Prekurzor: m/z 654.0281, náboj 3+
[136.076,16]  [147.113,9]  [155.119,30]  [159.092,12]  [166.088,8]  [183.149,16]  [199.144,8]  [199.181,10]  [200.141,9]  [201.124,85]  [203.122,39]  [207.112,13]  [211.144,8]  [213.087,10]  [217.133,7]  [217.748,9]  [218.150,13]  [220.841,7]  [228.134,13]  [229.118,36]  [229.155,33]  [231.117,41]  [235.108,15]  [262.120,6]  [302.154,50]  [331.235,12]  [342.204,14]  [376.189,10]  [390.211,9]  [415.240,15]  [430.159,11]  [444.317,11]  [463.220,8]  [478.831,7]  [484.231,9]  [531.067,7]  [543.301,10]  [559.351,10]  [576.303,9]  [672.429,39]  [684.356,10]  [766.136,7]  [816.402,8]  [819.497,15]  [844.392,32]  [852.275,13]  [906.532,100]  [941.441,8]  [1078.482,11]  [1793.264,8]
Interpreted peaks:
147.113 y1
218.150 y2
331.235 y3
444.317 y4
559.351 y5
672.429 y6
819.497 y7
906.532 y8
231.117 b2
302.154 b3
415.240 b4
543.301 b5
844.392 b8
941.441 b9
200.141 y2-H2O
201.124 y2-NH3
203.122 a2
183.149 int. PI-CO
207.112 int. SF-CO
211.144 int. PI
213.087 int. DP
229.118 int. LD
235.108 int. SF
342.204 int. LDL
376.189 int. FLD
430.159 int. QADD
463.220 int. SFLD
Sequence: VMAIQADDPISFLDLLAK
How sure: very high
Other contenders: none close
Theoretical neutral mass: 1959.0387 Da
Intensity explained: 71%
Cleavages seen: 14 of 17
Protein: Coatomer subunit beta (NEMVEDRAFT_v1g124098, A7SMS0)
Organism: Nematostella vectensis
Order not shown by the fragments: V1-M2, A6-D8

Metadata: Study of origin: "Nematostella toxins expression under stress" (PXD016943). Sample origin: Nematostella vectensis. Conditions of this sample: material: whole polyps (3 females pooled); strain: North Carolina population; treatment: control (20 °C, normal conditions). Protease: trypsin. Precursors were fragmented using HCD; instrument: Q Exactive.